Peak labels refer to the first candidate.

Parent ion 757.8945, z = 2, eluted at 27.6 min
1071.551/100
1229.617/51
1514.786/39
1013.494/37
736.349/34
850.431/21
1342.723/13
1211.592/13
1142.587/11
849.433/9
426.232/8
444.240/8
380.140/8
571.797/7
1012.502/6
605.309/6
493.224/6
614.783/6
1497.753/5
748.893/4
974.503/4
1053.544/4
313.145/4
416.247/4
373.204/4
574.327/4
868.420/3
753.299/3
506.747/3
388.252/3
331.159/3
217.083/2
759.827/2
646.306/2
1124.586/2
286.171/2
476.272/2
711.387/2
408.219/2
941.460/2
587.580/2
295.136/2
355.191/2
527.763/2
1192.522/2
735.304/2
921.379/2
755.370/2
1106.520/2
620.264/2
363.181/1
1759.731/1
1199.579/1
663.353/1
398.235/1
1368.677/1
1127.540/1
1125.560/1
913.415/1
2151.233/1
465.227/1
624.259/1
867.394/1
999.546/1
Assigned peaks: 388.25 is y4 | 574.33 is y5 | 974.50 is y9 | 1071.55 is y10 | 1142.59 is y11 | 571.80 is y11++ | 1229.62 is y12 | 286.17 is b3 | 373.20 is b4 | 444.24 is b5 | 941.46 is b10 | 1127.54 is b11 | 1368.68 is b14 | 1053.54 is y10-H2O | 527.76 is y10-NH3++ | 1124.59 is y11-H2O | 1125.56 is y11-NH3 | 1211.59 is y12-H2O | 355.19 is b4-H2O | 426.23 is b5-H2O | 416.25 is a5 | 748.89 is precursor-H2O++ | 1514.79 is precursor
Leading candidate: TAISAPNTGQWALGK (confidence 0.99)
Modified residues: none | Calculated monoisotopic mass: 1513.7889 Da | Precursor error: -9.5 ppm | Bonds covered: 7 of 14 | Neutral mass: 1513.774 Da | Residues whose order the peaks leave open: T1-I3, N7-Q10, A12-G14

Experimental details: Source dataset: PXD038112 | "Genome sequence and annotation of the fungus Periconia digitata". Sample: Periconia digitata. Experimental condition: strain: Y3 (CNCM I-4278); material: mycelium. Digestion: trypsin. Spectra from timsTOF Pro.